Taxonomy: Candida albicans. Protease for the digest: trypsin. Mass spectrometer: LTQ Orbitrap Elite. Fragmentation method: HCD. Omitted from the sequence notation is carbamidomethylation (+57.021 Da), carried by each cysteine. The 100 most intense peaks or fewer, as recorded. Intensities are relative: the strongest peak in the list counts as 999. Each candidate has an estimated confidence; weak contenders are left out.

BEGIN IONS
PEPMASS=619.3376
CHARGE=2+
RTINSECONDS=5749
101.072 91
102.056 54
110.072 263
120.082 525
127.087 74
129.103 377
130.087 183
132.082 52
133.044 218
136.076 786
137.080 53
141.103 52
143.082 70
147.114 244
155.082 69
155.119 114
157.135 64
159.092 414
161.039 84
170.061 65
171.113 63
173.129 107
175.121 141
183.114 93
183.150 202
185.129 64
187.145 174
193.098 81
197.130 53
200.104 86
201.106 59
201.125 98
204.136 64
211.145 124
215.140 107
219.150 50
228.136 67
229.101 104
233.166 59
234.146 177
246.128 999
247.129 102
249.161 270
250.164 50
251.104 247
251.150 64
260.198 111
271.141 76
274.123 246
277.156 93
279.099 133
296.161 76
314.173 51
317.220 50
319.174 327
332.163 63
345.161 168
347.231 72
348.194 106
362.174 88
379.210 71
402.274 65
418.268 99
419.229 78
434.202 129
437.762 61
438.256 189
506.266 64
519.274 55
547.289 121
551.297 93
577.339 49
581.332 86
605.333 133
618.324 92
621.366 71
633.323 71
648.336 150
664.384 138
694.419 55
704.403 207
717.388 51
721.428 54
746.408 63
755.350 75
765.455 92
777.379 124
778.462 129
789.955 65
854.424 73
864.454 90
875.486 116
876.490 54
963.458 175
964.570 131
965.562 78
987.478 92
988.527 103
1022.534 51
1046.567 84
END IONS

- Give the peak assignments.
  147.114 → y1 +K
234.146 → y2 +S
347.231 → y3 +I
418.268 → y4 +A
581.332 → y5 +Y
694.419 → y6 +L
765.455 → y7 +A
274.123 → b2 +CL
345.161 → b3 +A
129.103 → y1-H2O
130.087 → y1-NH3
438.256 → y8-H2O++
133.044 → a1
246.128 → a2
271.141 → int(AQA)
348.194 → int(ALY)
419.229 → int(ALYA)
101.072 → Imm-Q
136.076 → Imm-Y
137.080 → Imm-Y 13C

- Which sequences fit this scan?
  1. CLAQALYAISK, 99%

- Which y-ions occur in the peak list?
  y1, y2, y3, y4, y5, y6 and y7.